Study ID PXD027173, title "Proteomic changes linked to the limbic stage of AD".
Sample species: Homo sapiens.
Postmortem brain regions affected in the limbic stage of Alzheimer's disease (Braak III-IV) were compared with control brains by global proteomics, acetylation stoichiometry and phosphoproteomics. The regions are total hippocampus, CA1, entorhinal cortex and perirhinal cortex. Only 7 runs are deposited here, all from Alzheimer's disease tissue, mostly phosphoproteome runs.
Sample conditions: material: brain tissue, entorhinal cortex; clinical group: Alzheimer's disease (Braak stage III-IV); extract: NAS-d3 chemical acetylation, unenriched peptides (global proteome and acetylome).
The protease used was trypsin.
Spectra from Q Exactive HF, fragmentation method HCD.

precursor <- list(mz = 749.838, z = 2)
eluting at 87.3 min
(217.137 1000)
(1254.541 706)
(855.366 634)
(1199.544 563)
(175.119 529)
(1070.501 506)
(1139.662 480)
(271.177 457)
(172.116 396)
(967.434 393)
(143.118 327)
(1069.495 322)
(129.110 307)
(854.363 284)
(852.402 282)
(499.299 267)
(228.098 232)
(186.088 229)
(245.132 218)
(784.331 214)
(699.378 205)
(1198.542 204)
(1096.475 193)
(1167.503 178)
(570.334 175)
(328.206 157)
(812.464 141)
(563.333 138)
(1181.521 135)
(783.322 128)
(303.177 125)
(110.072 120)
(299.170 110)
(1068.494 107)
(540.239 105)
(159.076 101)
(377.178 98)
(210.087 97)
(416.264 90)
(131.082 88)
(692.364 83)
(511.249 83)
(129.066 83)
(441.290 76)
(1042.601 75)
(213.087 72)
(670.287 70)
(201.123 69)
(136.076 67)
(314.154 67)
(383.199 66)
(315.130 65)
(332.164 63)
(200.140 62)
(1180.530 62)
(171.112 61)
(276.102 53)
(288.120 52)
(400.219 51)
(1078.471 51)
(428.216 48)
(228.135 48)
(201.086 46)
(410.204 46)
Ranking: {"MISAEDC(cam)EFIQR": "99%"}
PTMs: carbamidomethylation on C7
Molecular formula: C62H99N17O22S2
Monoisotopic mass: 1497.6592 Da
Intensity explained: 33%
Bonds covered: 10 of 11
Source protein: V-type proton ATPase subunit H (ATP6V1H, Q9UI12)
Position in protein: 41-52
Observed mass: 1497.661 Da
Peptide ends: one end was not made by the enzyme
Peak assignments: 175.12: y1; 217.14: a2; 245.13: b2; 288.12: internal SAE; 303.18: y2; 314.15: b3-H2O; 332.16: b3; 416.26: y3; 563.33: y4; 692.36: y5; 852.40: y6; 967.43: y7; 1078.47: y8-H2O; 1096.48: y8; 1167.50: y9; 1254.54: y10